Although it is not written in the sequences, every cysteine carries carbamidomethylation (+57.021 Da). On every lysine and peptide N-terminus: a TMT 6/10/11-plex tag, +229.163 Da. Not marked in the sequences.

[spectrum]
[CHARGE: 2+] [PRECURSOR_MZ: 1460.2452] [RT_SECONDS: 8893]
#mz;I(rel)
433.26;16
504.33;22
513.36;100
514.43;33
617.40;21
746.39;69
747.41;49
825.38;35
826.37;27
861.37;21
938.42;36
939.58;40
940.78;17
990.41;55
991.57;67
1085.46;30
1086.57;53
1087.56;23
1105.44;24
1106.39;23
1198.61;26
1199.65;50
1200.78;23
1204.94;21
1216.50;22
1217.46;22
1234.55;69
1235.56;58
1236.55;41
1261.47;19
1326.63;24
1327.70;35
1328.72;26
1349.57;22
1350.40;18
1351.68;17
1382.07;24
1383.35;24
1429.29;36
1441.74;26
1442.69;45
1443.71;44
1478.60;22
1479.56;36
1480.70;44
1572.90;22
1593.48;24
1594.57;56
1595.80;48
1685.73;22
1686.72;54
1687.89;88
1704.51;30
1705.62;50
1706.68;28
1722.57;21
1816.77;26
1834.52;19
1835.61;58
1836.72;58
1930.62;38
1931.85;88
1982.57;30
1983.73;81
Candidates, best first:
- GIIPTNLFLQDEDEDEDELAGK [99%]
Chemical formula: C122[13C]8H205N27[15N]2O46
Theoretical neutral mass: 2918.4803 Da
Explained intensity: 38%
Bond coverage: 16 of 21
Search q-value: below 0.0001
Protein: Wolframin (Wfs1, P56695)
Annotation:
y2	433.26
y3	504.33
y4	617.40
y5	746.39
y6	861.37
y7	990.41
y8	1105.44
y9	1234.55
y10	1349.57
y11	1478.60
y12	1593.48
y14	1834.52
y15^2+	991.57
b3	513.36
b6	825.38
b7	938.42
b8	1085.46
b9	1198.61
b10	1326.63
b11	1441.74
b13	1685.73
y9-H2O	1216.50
y14-H2O	1816.77
b3 13C	514.43
y9 13C	1235.56
y10 13C	1350.40

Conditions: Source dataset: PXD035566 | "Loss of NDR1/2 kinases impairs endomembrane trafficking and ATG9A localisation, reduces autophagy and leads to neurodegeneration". Biological source: Mus musculus. The study asks how loss of the kinases NDR1 and NDR2 in neurons affects brain proteostasis, endocytosis and autophagy. Hippocampi from five neuron-specific Ndr1/2 double knockout mice and five control littermates at postnatal day 20 were TMT 10-plex labelled and analysed for total proteome and phosphoproteome. Only two runs are deposited: one high-pH fraction of the total proteome acquired with two fragmentation methods. Sample details: strain: C57BL/6J background; material: hippocampus; time: postnatal day 20; extract: total proteome (phospho-enrichment flow-through), high-pH reversed-phase fraction; tmt mix: 5 control and 5 Ndr1/2 double knockout hippocampi; fraction: high-pH fraction 4. Digested with trypsin. MS instrument: Orbitrap Eclipse | fragmentation: CID. MS2 resolution: low (0.5 m/z tolerance).